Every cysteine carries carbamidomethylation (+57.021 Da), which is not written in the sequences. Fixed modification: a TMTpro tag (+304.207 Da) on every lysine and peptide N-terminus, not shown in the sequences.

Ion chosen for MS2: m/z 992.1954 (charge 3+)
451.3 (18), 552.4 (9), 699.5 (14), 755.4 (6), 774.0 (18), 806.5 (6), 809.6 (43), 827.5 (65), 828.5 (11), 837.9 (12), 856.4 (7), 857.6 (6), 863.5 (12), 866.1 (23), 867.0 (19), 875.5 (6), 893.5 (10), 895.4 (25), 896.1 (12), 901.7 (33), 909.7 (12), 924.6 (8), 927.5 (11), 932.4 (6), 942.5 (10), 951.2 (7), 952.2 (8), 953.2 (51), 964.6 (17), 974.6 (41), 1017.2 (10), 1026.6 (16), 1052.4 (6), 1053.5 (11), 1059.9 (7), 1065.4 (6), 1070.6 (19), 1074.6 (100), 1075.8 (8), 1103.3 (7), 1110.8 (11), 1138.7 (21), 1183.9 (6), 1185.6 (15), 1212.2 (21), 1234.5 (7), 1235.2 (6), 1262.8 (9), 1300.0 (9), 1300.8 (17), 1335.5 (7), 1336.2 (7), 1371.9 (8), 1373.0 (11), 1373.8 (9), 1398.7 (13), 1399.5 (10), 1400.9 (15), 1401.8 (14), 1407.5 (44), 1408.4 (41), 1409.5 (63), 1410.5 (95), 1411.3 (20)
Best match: AMTFTAVSEKDDQDGAFTK
Certainty: secure, 99%
Error: +2.3 ppm; Intensity explained: 40%; Bonds covered: 14 of 18; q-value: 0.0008; Protein's organism: Homo sapiens; Measured neutral mass: 2973.564 Da; Order not shown by the fragments: A1-M2, T3-F4, S8-K10
Fragment matches:
1074.6,b14^2+
827.5,y5
953.2,b12^2+
895.4,b11^2+
1138.7,b16^2+
1212.2,b17^2+
1070.6,y7
451.3,y1
1026.6,b7
1185.6,y8
699.5,y3
837.9,b10^2+
1110.8,y15^2+
927.5,b6
942.5,y6
1017.2,b13^2+
552.4,y2
1262.8,b18^2+
924.6,y6-H2O
1103.3,b15^2+
856.4,b5
1234.5,y17^2+
1059.9,y14^2+
755.4,b4

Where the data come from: The specimen is from Homo sapiens. The sample: material: retina (macular punch inferior to fovea); mixed in multiplex: post-mortem interval 12 h and 18 h, 7 donors; fraction: high pH fraction 30% acetonitrile. For digestion, trypsin was used. The instrument was Orbitrap Eclipse, and the fragmentation method was CID. Expect fragment mass errors of up to 0.5 m/z.